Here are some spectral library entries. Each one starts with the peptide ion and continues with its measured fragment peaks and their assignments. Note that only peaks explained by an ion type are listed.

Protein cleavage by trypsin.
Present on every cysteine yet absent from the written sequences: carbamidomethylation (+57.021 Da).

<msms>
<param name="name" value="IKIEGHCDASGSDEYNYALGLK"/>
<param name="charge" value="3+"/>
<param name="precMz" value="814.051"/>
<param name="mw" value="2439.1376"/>
<mz>129.102 130.086 136.076 147.112 216.097 242.185 260.196 303.129 317.217 430.301 501.340 664.402 685.802 778.443 941.505 970.413 1034.931 1070.548 1099.981 1100.481 1329.633 1416.658</mz>
<ab>1.00 0.08 0.21 0.33 0.06 0.22 0.09 0.06 0.42 0.10 0.09 0.06 0.08 0.23 0.28 0.06 0.07 0.10 0.06 0.10 0.09 0.07</ab>
<ann>"y1-H2O" "y1-NH3" "Y immonium" "y1" "ASG internal" "b2" "y2" "ASGS internal" "y3" "y4" "y5" "y6" "b13 2+" "y7" "y8" "b17 2+" "y19-NH3 2+" "y9" "y20 2+" "y20 2+ iso1" "y12" "y13"</ann>
</msms>
ID confidence: near certain

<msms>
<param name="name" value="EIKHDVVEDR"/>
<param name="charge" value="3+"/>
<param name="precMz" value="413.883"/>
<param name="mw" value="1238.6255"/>
<mz>102.055 110.072 158.093 175.119 215.139 243.134 245.642 253.093 266.161 273.119 290.146 303.156 379.246 419.188 435.209 490.276 508.287 518.257 605.304 617.325 704.372 732.353</mz>
<ab>0.25 0.73 0.16 0.83 0.36 0.07 0.26 0.17 0.20 0.10 0.71 0.69 0.08 0.90 0.22 0.18 0.21 1.00 0.73 0.23 0.25 0.19</ab>
<ann>"a1" "H immonium" "y1-NH3" "y1" "a2" "b2" "b4-H2O 2+" "HD internal" "KH internal" "y2-NH3" "y2" "b5-H2O 2+" "IKH internal" "y3" "y7 2+" "b4-H2O" "b4" "y4" "b5-H2O" "y5" "b6-H2O" "y6"</ann>
</msms>
ID confidence: near certain